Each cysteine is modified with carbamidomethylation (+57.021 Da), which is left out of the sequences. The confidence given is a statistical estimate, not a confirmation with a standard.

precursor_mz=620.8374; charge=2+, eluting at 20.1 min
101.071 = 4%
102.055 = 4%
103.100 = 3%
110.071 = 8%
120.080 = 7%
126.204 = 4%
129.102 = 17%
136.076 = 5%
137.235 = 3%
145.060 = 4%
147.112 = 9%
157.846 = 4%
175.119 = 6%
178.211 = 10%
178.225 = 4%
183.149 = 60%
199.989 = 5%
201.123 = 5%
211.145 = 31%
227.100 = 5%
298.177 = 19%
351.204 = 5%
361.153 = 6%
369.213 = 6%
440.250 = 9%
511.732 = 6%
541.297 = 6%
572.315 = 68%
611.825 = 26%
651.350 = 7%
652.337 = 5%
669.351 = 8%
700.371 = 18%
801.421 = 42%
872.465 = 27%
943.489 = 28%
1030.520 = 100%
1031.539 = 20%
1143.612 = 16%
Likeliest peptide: PLSAATQPGSVGR, 99%
Mods: none
Chemical formula: C52H89N17O18
Calculated monoisotopic mass: 1239.6571 Da
Precursor error: +2.5 ppm
Precursor neutral mass: 1239.660 Da
Cleavage: one end was not made by the enzyme
Assignments: 1030.520 = y11, 572.315 = y6, 183.149 = a2, 801.421 = y8, 211.145 = b2, 943.489 = y10, 872.465 = y9, 611.825 = precursor-H2O^2+, 1031.539 = y11 isotope, 298.177 = b3, 700.371 = y7, 1143.612 = y12, 440.250 = b5, 669.351 = b7, 651.350 = b7-H2O, 369.213 = b4, 541.297 = b6, 175.119 = y1, 652.337 = b7-NH3, 201.123 = int. LS, 351.204 = b4-H2O, 145.060 = int. GS, 101.071 = Q immonium

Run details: Recorded for this sample: run type: standard; material: synthetic tryptic peptide pool. Spectra from Orbitrap Fusion ETD, fragmentation method HCD. Material: synthetic peptides.